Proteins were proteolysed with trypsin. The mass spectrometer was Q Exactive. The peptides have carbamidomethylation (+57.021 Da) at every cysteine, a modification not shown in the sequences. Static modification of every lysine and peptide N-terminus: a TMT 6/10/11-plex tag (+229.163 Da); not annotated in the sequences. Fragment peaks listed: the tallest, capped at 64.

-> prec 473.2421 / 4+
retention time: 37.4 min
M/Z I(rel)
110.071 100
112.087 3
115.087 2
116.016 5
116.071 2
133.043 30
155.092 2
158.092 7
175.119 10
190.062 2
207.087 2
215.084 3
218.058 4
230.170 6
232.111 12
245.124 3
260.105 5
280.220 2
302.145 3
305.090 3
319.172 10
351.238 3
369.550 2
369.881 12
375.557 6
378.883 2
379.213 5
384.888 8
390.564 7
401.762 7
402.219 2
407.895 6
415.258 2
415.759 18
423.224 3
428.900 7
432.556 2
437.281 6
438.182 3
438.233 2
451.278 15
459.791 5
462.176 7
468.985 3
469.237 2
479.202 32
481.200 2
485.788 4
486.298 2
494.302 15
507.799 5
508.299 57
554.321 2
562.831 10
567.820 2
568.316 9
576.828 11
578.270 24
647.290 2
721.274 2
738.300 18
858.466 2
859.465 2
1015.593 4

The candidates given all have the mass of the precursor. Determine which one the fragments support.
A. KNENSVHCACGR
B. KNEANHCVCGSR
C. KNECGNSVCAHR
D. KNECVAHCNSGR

The peptide is KNEANHCVCGSR (B). Matched b and y fragment ions: 4 for A, 14 for B, 3 for C and 4 for D.

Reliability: high
Assignments: 175.119 (y1); 319.172 (y3); 479.202 (y4); 578.270 (y5); 738.300 (y6); 438.182 (y7^2); 351.238 (b2^2); 415.759 (b3^2); 451.278 (b4^2); 1015.593 (b5); 508.299 (b5^2); 576.828 (b6^2); 384.888 (b6^3); 438.233 (b7^3); 158.092 (y1-NH3); 245.124 (y2-NH3); 302.145 (y3-NH3); 462.176 (y4-NH3); 721.274 (y6-NH3); 567.820 (b6-H2O^2); 568.316 (b6-NH3^2); 468.985 (prec-NH3^4); 218.058 (int. CG); 232.111 (int. CV-CO); 260.105 (int. CV); 305.090 (int. CGS); 110.071 (immonium H); 112.087 (immonium R-NH3); 133.043 (immonium C(cam)); 230.170 (intact tag); 469.237 (prec-NH3^4+i)